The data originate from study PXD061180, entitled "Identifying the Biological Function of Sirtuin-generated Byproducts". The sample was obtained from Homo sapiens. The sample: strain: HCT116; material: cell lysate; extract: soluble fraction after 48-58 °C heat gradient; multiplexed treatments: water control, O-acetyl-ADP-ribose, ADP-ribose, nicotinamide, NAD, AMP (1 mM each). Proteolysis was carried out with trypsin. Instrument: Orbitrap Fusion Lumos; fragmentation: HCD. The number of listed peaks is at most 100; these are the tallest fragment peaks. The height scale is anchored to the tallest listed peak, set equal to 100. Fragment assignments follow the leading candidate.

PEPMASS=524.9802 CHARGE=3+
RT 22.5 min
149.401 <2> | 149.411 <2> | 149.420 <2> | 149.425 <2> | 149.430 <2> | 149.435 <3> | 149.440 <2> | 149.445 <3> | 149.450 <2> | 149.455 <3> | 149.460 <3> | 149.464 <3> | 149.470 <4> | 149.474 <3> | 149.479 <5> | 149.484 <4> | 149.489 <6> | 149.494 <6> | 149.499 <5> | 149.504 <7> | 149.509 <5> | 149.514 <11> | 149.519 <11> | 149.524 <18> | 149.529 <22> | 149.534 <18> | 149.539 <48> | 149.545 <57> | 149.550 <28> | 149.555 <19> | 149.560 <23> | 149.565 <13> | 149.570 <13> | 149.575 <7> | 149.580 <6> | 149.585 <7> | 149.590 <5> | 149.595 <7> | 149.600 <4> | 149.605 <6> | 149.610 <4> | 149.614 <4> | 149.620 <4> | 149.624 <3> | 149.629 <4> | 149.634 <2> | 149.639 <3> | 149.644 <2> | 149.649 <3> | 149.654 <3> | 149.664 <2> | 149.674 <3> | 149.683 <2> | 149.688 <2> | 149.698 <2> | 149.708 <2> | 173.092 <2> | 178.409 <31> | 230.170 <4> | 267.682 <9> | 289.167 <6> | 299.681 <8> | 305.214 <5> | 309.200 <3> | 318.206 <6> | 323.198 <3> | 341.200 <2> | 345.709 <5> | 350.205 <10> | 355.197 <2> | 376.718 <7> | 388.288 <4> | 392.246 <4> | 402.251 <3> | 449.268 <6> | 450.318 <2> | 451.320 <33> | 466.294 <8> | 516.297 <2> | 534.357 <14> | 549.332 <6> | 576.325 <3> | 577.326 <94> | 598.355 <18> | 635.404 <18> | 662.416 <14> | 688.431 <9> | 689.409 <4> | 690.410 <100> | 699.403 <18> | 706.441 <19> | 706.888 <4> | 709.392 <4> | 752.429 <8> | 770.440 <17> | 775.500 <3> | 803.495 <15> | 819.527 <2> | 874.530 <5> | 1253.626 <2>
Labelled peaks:
- 267.682: y2-CH4SO++
- 299.681: y2++
- 305.214: tag ion
- 318.206: y3-CH4SO++
- 341.200: y3-H2O++
- 350.205: y3++
- 376.718: y4-H2O++
- 392.246: b1+
- 449.268: b2+
- 451.320: y1+
- 534.357: y2-CH4SO+
- 549.332: a3+
- 577.326: b3+
- 598.355: y2+
- 635.404: y3-CH4SO+
- 662.416: a4+
- 690.410: b4+
- 699.403: y3+
- 706.441: y4-CH4SO+
- 752.429: y4-H2O+
- 770.440: y4+
- 775.500: a5+
- 803.495: b5+
- 819.527: y5-CH4SO+
- 874.530: b6+
Match: [+304.2071]-SGQLIATM[+15.9949]K[+304.2071] (99%)
Modifications: a TMTpro tag on the N-terminus, oxidation on M8 and a TMTpro tag on K9; Calculated mass: 1571.9202 Da; Mass error: -0.9 ppm; Explained intensity: 45%; Backbone bonds with an ion: 8 of 8; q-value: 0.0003